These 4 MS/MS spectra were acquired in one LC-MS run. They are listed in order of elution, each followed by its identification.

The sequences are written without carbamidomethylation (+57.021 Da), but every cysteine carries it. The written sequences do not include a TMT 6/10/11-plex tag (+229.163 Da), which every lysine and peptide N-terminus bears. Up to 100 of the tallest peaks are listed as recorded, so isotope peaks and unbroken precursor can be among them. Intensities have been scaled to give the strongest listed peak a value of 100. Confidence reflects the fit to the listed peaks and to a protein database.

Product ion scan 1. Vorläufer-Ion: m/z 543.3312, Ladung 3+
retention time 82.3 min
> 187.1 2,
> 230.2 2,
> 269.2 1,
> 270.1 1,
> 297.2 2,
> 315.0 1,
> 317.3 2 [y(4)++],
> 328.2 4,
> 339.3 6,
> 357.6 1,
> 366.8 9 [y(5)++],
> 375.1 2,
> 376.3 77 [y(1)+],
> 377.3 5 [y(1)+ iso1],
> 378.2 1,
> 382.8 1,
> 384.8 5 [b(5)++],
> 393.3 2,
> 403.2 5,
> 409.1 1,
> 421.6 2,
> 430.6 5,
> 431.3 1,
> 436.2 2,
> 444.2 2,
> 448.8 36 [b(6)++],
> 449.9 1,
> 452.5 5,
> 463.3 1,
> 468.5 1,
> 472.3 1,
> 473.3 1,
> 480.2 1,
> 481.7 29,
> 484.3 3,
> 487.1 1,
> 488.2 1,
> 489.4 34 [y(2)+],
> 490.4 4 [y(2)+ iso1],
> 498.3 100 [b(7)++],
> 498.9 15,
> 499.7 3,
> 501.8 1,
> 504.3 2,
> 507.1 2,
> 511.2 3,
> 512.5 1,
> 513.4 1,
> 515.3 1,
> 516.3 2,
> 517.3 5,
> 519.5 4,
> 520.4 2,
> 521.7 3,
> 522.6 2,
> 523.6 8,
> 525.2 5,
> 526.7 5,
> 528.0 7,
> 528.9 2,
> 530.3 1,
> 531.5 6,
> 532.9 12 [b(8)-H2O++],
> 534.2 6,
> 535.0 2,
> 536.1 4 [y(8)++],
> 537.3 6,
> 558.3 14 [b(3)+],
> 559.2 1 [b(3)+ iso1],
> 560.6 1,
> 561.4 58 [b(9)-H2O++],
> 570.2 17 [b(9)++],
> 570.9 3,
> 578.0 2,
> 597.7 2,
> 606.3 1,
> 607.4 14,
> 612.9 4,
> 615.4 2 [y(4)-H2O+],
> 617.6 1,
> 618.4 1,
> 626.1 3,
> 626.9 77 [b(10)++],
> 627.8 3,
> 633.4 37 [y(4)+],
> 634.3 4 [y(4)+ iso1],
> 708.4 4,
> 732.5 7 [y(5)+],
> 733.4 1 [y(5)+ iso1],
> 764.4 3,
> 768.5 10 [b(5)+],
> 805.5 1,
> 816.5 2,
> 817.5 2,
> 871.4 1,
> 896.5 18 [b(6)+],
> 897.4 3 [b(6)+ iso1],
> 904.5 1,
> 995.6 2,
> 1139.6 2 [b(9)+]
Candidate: EQAPLQVSGIK, 99%

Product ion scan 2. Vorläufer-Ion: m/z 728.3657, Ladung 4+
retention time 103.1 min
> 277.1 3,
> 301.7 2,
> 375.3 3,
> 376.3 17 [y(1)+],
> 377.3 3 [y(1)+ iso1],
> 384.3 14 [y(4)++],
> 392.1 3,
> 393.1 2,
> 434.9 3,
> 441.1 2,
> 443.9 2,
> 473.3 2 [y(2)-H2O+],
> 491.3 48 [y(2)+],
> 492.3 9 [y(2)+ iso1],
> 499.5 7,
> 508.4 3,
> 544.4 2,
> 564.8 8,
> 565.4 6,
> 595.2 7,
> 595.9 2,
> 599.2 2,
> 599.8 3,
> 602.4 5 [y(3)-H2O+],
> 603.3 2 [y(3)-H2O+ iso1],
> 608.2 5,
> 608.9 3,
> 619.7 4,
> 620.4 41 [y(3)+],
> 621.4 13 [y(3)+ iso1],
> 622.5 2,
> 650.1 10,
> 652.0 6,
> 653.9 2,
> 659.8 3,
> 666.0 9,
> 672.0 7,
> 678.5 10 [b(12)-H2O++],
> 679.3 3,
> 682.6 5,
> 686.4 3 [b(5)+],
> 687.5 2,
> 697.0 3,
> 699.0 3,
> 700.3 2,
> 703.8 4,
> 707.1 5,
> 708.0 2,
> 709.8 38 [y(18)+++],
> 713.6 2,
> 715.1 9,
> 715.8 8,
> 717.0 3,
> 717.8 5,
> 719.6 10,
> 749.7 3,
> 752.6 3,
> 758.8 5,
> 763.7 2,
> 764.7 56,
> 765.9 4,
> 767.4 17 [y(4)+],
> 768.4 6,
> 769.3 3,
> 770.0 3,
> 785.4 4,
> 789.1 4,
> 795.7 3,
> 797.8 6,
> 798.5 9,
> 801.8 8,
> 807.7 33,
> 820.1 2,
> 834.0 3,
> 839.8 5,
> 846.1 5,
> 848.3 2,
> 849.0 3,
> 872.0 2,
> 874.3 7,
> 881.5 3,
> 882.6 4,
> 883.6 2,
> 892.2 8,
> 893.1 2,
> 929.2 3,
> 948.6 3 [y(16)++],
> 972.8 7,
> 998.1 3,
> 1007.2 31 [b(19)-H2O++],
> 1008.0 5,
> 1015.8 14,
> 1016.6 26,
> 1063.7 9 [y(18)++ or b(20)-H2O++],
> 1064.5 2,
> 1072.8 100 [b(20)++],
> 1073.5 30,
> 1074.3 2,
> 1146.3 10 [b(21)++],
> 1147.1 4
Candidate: VGGNEVTELSTGSSGHDSSLFEDK, 99%

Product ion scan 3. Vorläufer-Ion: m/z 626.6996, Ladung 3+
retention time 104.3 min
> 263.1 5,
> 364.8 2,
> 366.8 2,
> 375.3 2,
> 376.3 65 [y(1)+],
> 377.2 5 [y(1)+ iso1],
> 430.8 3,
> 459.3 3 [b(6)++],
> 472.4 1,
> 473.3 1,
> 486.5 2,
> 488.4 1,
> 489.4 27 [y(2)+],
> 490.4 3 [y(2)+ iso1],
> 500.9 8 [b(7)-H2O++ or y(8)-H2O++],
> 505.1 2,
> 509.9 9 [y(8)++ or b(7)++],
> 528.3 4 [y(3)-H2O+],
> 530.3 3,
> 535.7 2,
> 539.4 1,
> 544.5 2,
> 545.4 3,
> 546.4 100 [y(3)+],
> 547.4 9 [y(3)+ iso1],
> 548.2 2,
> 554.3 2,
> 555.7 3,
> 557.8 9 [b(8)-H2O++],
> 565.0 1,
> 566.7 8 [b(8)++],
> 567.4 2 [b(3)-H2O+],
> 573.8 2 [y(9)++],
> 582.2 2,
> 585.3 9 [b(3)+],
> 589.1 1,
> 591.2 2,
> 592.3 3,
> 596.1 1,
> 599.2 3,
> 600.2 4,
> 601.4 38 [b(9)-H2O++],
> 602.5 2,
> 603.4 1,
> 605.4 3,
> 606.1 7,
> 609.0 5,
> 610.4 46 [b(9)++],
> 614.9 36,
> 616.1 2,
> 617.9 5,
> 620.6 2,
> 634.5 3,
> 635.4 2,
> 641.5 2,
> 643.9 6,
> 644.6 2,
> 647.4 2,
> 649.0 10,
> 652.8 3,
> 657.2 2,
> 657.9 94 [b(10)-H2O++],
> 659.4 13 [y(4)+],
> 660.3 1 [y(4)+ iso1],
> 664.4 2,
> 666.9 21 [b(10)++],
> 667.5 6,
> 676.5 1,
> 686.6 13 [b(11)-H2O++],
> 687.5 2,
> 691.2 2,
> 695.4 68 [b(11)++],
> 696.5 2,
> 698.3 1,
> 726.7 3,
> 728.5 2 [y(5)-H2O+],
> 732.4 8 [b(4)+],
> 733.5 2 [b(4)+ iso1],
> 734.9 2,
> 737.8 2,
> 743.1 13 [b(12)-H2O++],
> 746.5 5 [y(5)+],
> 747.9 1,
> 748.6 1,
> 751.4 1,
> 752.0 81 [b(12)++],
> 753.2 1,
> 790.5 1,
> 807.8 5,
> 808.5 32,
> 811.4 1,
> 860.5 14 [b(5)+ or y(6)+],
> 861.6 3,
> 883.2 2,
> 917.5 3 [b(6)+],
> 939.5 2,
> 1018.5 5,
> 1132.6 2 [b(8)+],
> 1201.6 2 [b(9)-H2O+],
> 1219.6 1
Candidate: QQVFQGTNSLGLK, 99%

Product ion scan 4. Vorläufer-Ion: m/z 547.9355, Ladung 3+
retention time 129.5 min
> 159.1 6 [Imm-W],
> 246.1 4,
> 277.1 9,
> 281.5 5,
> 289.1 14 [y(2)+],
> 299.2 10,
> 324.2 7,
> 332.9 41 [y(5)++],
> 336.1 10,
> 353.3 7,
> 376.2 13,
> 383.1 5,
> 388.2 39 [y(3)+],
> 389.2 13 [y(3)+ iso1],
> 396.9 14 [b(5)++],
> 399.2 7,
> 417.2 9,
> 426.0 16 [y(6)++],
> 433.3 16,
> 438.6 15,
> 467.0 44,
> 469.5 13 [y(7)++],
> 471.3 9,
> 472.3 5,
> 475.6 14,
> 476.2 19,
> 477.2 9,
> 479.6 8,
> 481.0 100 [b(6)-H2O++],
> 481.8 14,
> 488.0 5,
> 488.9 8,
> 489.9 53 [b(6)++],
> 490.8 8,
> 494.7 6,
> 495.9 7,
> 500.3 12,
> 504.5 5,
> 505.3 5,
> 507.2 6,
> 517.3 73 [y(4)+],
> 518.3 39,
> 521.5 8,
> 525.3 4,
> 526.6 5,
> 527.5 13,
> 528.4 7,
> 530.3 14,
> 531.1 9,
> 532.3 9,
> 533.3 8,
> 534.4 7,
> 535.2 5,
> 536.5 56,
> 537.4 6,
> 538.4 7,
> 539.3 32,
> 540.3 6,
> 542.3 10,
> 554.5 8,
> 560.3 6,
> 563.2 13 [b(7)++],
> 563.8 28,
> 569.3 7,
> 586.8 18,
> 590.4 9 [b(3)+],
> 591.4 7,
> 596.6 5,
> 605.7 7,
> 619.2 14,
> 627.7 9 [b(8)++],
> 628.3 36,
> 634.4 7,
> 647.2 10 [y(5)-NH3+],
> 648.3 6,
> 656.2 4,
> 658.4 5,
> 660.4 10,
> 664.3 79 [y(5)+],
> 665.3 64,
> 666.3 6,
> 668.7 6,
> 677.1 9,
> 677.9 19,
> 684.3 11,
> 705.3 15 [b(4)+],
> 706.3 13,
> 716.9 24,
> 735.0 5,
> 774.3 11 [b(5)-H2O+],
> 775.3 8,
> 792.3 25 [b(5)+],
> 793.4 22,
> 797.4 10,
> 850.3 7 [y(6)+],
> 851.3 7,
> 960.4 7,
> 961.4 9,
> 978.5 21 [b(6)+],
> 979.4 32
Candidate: SCIDSWFEVNR, 99%

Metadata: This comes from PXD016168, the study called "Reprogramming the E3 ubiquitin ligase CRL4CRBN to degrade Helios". Species: Homo sapiens. Urea lysis, reduction/alkylation, methanol/chloroform precipitation, LysC/trypsin digestion, TMT 11-plex labelling, high-pH reversed-phase fractionation into 24 pooled fractions; nanoLC 190 min gradient on Orbitrap Fusion Lumos. The sample: run type: fraction series; strain: Jurkat; material: cells; health: T-cell acute lymphoblastic leukemia cell line; time: 4 hours; tmt channels: vehicle (DMSO) x3, ALV1 1 µM, ALV2 1 µM; fraction: 1. Enzyme: trypsin. The instrument was Orbitrap Fusion Lumos, and the fragmentation method was CID. Fragment m/z values are accurate only to about 0.5.